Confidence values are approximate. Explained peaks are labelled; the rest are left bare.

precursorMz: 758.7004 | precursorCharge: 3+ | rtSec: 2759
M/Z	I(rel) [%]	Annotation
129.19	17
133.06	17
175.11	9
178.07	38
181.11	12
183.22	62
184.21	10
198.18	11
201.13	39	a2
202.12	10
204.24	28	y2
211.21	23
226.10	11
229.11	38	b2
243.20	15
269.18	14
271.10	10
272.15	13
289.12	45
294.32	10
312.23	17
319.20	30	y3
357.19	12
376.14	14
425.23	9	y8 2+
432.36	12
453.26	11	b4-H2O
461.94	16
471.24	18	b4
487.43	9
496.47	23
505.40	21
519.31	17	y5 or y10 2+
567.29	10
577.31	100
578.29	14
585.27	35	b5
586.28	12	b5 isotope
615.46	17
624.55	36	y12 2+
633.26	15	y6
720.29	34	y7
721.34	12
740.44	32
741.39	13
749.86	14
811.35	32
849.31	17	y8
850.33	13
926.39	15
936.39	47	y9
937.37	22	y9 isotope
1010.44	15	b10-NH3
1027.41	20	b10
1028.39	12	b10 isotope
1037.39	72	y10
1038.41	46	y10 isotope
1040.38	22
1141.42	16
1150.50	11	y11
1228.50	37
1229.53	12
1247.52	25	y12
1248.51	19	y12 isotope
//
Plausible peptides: {"VENKNPGNSSPITSESNSIDGK": 0.99}
Modified residues: none | Monoisotopic mass: 2273.0771 Da | Explained intensity: 44% | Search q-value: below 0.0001 | Residues the ladder does not order: V1-E2, N3-K4, P6-S10, N17-I19, G21-K22

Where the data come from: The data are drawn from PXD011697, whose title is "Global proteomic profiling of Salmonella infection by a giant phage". The sample was taken from Salmonella phage SPN3US. Sample conditions: material: cells; medium: M9CA medium with glucose. Protein digestion was performed with trypsin. The spectra were recorded on Orbitrap Fusion Lumos. Fragment tolerance: 0.5 m/z.